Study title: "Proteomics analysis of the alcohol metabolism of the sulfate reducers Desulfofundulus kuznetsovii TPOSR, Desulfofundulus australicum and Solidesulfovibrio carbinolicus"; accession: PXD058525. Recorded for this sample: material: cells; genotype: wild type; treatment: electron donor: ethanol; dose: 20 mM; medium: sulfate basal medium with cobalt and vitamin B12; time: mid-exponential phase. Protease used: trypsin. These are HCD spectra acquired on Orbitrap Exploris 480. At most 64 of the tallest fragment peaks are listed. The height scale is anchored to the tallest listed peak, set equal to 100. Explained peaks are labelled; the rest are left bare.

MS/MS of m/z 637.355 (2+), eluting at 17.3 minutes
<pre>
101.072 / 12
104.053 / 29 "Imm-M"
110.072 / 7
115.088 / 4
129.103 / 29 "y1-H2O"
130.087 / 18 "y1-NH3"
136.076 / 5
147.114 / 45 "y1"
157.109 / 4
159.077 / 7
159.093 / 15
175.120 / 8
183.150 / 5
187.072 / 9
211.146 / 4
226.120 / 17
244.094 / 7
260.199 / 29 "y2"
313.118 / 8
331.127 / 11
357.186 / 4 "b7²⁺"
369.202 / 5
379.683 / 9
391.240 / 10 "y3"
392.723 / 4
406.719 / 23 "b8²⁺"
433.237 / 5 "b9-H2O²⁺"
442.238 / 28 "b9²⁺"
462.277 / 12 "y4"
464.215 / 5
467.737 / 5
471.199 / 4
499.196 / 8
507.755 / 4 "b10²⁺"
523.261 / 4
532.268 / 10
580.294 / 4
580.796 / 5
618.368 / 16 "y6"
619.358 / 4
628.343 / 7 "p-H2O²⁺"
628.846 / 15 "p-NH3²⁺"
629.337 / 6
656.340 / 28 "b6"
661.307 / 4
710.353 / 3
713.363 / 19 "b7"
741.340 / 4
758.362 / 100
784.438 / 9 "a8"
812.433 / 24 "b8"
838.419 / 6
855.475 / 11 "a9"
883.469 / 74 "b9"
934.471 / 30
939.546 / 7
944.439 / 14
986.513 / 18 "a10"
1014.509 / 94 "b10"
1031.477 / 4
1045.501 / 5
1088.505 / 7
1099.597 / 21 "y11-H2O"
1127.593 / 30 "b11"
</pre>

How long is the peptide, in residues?
The peptide has 12 residues.

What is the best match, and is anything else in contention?
RLSSPDGVAMIK
Estimated confidence: 99%
Likely co-fragmented peptide: DAGSWPEYGHR (2+), giving y1 (175.120) | b2 (187.072) | b3 (244.094) | b4 (331.127) | y3 (369.202) | y4 (532.268) | y5 (661.307) | y6 (758.362) | y7 (944.439) | y8 (1031.477)